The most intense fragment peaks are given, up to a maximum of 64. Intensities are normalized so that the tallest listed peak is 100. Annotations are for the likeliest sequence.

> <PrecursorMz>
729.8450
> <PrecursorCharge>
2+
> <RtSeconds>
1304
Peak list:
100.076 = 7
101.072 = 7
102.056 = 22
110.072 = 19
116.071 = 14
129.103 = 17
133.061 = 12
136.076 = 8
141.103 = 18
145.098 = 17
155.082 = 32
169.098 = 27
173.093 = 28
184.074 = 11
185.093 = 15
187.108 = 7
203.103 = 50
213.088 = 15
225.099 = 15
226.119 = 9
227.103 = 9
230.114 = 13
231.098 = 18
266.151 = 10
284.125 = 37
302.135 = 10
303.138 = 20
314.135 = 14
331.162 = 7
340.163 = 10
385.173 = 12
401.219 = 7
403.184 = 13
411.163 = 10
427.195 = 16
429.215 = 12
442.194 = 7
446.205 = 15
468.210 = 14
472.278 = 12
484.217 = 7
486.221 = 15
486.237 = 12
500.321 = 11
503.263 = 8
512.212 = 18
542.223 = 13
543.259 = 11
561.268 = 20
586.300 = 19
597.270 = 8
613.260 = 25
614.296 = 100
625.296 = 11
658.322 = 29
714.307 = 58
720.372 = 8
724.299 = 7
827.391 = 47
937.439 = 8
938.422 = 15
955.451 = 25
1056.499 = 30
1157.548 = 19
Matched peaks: 203.103 y2 +PS; 340.163 y3 +H; 427.195 y4 +S; 542.223 y5 +D; 613.260 y6 +A; 714.307 y7 +T; 827.391 y8 +L; 955.451 y9 +Q; 1056.499 y10 +T; 1157.548 y11 +T; 173.093 b2 +AT; 302.135 b3 +E; 403.184 b4 +T; 185.093 y2-18; 937.439 y9-18; 938.422 y9-17; 155.082 b2-18; 284.125 b3-18; 385.173 b4-18; 486.221 b5-18; 145.098 a2; 213.088 internal TE-18; 225.099 internal SH; 230.114 internal TQ; 231.098 internal TE; 331.162 internal TTQ; 411.163 internal ADSH; 101.072 imm(Q); 102.056 imm(E); 110.072 imm(H)
Best candidate: ATETTQLTADSHPS - almost certain, 99%
Chemical formula: C59H95N17O26; Mass error: +8.2 ppm; Cleavages seen: 11 of 13; Protein match: DnaJ homolog subfamily C member 5 (Dnajc5, P60904); Species: Mus musculus; Precursor neutral mass: 1457.675 Da

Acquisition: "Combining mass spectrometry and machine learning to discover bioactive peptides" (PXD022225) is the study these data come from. The biological material was derived from Mus musculus. Peptides analyzed as is, no protease digest. Precursors were fragmented using HCD.